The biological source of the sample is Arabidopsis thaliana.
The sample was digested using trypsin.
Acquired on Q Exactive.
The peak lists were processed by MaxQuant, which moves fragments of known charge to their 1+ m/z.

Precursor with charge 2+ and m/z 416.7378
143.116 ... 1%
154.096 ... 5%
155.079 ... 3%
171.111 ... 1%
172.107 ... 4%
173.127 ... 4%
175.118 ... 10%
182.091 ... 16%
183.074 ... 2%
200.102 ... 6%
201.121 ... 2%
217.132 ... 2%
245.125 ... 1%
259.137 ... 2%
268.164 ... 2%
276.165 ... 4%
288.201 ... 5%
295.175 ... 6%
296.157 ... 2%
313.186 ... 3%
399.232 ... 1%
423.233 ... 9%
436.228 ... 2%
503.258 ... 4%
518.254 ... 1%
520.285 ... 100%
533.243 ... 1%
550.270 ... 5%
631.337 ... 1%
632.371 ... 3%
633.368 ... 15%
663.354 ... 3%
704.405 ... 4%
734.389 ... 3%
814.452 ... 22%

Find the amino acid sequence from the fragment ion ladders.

The precursor m/z of 416.7378 at charge 2+ translates to a neutral mass of 831.461 Da.

y ions: C-terminus first, starting mass water plus a proton (19.018):
y1 175.118: +156.100 = R
y2 276.165: +101.047 = T
y3 423.233: +147.068 = F
y4 520.285: +97.052 = P
y5 633.368: +113.083 = L/I
y6 704.405: +71.037 = A
Difference between MH+ and the last y ion: 128.06 = Q

b series | from N-terminus | start H+ (1.007):
b2 200.102: +199.095 = perhaps A + Q (order unknown)
b3 313.186: +113.084 = L/I

Match: QAIPFTR, calculated mass 831.460 Da. The steps do not tell L from I, so the letters chosen there are not shown by the ladders.

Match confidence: 99%
Explained peaks: 520.285 y_4, 182.091 b_2-18, 633.368 y_5, 175.118 y_1, 423.233 y_3, 295.175 b_3-18, 200.102 b_2, 503.258 y_4-17, 172.107 a_2, 276.165 y_2, 704.405 y_6, 313.186 b_3, 217.132 internal-PF-28, 296.157 b_3-17, 183.074 b_2-17, 259.137 y_2-17, 245.125 internal-PF